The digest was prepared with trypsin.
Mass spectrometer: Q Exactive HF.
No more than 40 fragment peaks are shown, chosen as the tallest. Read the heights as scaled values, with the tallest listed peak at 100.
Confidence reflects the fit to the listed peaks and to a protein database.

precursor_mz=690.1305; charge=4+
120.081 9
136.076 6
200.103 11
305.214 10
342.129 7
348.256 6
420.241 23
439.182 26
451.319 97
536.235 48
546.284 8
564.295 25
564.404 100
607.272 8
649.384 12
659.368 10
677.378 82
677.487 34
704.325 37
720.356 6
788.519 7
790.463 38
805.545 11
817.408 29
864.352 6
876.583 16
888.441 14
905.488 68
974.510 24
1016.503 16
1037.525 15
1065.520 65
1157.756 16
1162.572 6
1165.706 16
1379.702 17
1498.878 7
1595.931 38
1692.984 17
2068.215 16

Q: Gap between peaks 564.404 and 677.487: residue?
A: The distance between the peaks is 113.083, which fits the residue mass of leucine or isoleucine (L/I), 113.084.

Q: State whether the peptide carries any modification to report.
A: Yes. Reportable: a TMTpro tag on the N-terminus, deamidation on N1, carbamidomethylation on C7 and a TMTpro tag on K20.

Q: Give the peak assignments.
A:
451.32 y1
564.40 y2
677.49 y3
805.55 y4
876.58 y5
1157.76 y8
1498.88 y11
1595.93 y12
1692.98 y13
420.24 b1
564.30 b3
677.38 b4
790.46 b5
905.49 b6
1065.52 b7
1162.57 b8
788.52 y4-NH3
546.28 b3-H2O
659.37 b4-H2O
649.38 a4
1037.53 a7
200.10 int AQ
342.13 int PED
439.18 int PPED
536.24 int PPPED
607.27 int PPEDPA
305.21 intact tag

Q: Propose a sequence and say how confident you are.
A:
1. (tmtpro)-N(deam)GSLLDC(cam)PPPEDPAIAQLLK(tmtpro)	high

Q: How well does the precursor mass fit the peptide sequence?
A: Referenced to the computed m/z of 690.1302, the error is +0.5 ppm.

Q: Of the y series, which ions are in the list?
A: y1, y2, y3, y4, y5, y8, y11, y12 and y13.

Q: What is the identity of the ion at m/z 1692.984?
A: Peak m/z 1692.984 -> y13: the last 13 residues (PPPEDPAIAQLLK), charge 1+.

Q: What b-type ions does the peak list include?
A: b1, b3, b4, b5, b6, b7 and b8.